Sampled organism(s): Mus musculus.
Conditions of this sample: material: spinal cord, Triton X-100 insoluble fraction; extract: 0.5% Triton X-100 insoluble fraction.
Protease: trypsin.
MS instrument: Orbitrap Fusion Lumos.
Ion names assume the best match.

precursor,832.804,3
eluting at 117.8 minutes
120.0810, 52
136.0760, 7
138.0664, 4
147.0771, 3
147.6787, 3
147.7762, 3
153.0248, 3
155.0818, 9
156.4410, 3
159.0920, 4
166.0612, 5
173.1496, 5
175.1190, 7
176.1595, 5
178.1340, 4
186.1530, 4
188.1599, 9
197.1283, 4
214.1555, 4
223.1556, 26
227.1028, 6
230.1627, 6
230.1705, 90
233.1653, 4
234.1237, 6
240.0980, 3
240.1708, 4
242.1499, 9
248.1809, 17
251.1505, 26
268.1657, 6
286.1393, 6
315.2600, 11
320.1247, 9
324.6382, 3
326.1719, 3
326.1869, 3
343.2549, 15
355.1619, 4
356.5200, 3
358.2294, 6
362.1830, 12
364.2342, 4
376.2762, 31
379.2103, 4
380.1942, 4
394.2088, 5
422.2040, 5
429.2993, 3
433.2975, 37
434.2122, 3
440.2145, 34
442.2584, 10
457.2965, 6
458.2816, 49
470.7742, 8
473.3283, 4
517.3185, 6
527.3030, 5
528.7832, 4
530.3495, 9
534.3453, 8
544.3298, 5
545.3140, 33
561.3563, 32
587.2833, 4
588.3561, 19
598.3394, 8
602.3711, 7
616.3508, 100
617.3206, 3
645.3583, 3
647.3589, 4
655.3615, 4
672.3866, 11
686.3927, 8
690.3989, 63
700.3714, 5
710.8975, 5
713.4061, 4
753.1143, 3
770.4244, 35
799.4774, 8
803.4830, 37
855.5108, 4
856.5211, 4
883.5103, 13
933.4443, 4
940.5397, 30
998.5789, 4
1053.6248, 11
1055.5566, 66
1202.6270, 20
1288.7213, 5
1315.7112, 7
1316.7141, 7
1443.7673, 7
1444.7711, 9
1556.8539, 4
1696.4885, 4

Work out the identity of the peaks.
376.2762 = y1 +K(tmt) | 433.2975 = y2 +G | 561.3563 = y3 +Q | 690.3989 = y4 +E | 803.4830 = y5 +I | 470.7742 = y6++ +H | 1053.6248 = y7 +L | 343.2549 = b1 +(tmt)-I | 458.2816 = b2 +D | 545.3140 = b3 +S | 616.3508 = b4 +A | 713.4061 = b5 +P | 770.4244 = b6 +G | 883.5103 = b7 +L | 940.5397 = b8 +G | 1055.5566 = b9 +D | 1202.6270 = b10 +F | 1315.7112 = b11 +L | 1443.7673 = b12 +Q | 1556.8539 = b13 +L | 544.3298 = y3-NH3 | 672.3866 = y4-H2O | 527.3030 = b3-H2O | 598.3394 = b4-H2O | 315.2600 = a1 | 517.3185 = a3 | 588.3561 = a4 | 855.5108 = a7 | 155.0818 = internal PG | 214.1555 = internal LQ-CO | 223.1556 = internal LH-CO | 242.1499 = internal LQ | 251.1505 = internal LH | 268.1657 = internal PGL | 286.1393 = internal LGD | 320.1247 = internal GDF | 362.1830 = internal HIE-H2O | 364.2342 = internal LHI | 379.2103 = internal QLH | 380.1942 = internal HIE | 440.2145 = internal PGLGD | 587.2833 = internal PGLGDF | 120.0810 = immonium F | 230.1705 = tag ion | 1316.7141 = b11 M+1 | 1444.7711 = b12 M+1

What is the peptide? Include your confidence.
- (tmt)-IDSAPGLGDFLQLHIEQGK(tmt) | 0.99